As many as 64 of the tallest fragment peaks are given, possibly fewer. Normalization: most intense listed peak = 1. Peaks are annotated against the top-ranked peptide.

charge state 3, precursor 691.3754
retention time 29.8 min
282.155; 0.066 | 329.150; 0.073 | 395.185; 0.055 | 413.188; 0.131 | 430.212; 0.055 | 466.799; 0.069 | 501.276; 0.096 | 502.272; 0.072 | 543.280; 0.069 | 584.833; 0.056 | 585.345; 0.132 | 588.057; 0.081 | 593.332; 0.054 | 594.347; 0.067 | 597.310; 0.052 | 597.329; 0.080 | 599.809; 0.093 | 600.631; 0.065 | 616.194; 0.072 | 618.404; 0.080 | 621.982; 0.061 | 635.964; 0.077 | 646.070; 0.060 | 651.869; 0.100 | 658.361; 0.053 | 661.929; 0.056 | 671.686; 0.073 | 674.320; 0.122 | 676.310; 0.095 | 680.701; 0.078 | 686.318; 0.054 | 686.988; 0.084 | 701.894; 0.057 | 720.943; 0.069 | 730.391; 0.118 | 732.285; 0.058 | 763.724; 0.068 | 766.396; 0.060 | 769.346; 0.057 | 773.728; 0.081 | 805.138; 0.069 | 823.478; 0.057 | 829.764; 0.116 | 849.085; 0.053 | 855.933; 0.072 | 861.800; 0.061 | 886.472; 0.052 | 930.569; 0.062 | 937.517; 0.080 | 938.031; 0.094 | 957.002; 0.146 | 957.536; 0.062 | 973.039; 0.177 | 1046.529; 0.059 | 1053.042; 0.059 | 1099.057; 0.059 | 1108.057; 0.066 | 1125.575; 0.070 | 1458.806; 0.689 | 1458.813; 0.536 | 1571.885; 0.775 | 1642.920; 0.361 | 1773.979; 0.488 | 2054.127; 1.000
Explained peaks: {"930.57": "y8", "594.35": "y10^2+ +EQ", "651.87": "y11^2+ +D", "1458.81": "y13 +GV", "1571.89": "y14 +I", "1642.92": "y15 +A", "1773.98": "y16 +M", "430.21": "b4", "585.35": "y10-H2O^2+", "413.19": "b4-NH3", "597.31": "b6-NH3", "543.28": "int PSKET"}
Best match: QAVMAIGVDEQPSKETLKK - 0.90
Mods: none | Calculated mass: 2071.0983 Da | Precursor error: +2.9 ppm | Matched intensity: 36% | Bond coverage: 7 of 18 | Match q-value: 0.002 | Precursor neutral mass: 2071.104 Da

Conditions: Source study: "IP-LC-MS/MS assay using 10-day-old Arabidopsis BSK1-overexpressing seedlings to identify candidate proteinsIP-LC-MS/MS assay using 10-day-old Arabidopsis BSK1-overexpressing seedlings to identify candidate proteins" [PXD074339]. Sample from Arabidopsis thaliana. Conditions of this sample: material: seedlings; time: 10 days; extract: anti-GFP immunoprecipitation. Digestion of the proteins employed trypsin. Instrument = timsTOF Pro; fragmentation = CID.